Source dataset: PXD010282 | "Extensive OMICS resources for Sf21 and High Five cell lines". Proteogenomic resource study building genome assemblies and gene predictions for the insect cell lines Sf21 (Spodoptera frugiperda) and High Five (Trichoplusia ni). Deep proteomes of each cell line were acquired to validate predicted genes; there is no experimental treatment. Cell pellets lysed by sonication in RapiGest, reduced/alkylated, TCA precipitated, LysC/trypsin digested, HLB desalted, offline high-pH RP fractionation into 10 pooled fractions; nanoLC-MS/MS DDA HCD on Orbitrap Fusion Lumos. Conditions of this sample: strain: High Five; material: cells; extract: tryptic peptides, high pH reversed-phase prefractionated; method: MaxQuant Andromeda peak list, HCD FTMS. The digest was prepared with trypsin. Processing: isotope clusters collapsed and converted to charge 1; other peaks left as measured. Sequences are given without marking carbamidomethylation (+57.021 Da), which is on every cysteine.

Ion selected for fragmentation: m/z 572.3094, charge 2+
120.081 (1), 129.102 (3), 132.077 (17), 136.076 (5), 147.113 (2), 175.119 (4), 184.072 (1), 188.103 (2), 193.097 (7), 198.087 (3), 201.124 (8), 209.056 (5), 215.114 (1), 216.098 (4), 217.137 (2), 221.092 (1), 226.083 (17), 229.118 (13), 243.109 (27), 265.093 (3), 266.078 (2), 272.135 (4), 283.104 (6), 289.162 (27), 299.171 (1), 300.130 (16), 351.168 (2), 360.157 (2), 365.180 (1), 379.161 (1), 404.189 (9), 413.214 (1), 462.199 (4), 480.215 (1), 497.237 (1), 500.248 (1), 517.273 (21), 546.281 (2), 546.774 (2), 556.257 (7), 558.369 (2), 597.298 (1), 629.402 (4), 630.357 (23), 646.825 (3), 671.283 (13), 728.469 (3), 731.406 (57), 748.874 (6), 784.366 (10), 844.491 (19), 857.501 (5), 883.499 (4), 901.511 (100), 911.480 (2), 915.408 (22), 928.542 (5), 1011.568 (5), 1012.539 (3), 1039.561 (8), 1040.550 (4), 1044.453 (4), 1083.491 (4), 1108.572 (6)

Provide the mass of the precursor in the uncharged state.
Using (m/z − 1.00728) × 2, the mass is 1142.604 Da.

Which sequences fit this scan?
NQGLTLLDNR - 0.99

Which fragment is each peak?
m/z 175.119: y1
m/z 201.124: internal LD-CO
m/z 215.114: a2
m/z 226.083: b2-NH3
m/z 229.118: internal LD
m/z 243.109: b2
m/z 272.135: a3
m/z 283.104: b3-NH3
m/z 289.162: y2
m/z 299.171: internal QGL
m/z 300.130: b3
m/z 404.189: y3
m/z 413.214: b4
m/z 497.237: b5-NH3
m/z 500.248: y4-NH3
m/z 517.273: y4
m/z 630.357: y5
m/z 731.406: y6
m/z 844.491: y7
m/z 883.499: y8-H2O
m/z 901.511: y8
m/z 1011.568: y9-H2O
m/z 1012.539: y9-NH3

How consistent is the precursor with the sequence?
m/z calculated: 572.3095. Resulting error: -0.1 ppm.

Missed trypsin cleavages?
There are none.

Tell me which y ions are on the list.
y1, y2, y3, y4, y5, y6, y7 and y8.

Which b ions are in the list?
b2, b3 and b4.